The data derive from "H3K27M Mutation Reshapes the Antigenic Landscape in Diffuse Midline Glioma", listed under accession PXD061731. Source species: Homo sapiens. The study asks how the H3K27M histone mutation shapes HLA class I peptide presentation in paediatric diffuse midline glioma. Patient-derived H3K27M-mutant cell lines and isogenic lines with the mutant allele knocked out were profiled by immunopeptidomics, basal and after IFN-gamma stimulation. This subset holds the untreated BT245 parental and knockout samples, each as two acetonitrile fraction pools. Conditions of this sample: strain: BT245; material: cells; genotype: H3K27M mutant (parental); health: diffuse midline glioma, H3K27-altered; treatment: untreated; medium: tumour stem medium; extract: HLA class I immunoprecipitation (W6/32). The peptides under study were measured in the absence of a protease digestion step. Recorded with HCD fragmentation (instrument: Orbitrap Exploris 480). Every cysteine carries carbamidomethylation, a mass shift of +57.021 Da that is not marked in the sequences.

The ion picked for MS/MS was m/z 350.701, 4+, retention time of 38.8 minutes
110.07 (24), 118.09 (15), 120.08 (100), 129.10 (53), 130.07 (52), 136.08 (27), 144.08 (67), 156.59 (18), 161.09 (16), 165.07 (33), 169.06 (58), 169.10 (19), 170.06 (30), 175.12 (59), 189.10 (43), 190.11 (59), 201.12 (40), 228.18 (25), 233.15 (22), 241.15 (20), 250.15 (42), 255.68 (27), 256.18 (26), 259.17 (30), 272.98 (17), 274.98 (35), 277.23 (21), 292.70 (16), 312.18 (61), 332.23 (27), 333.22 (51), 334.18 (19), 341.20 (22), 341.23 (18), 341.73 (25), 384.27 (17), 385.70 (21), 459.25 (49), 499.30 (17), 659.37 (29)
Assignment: RVKDLESLFHR 99%
Theoretical neutral mass: 1398.7732 Da
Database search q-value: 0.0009
Protein match: Lamin-B2 (LMNB2, Q03252)
Fragment matches: 175.12: y1, 312.18: y2, 156.59: y2(2+), 459.25: y3, 659.37: y5, 256.18: b2, 384.27: b3, 499.30: b4, 250.15: b4(2+), 385.70: y6-18(2+), 120.08: b2-17(2+), 241.15: b4-18(2+), 228.18: a2, 110.07: imm H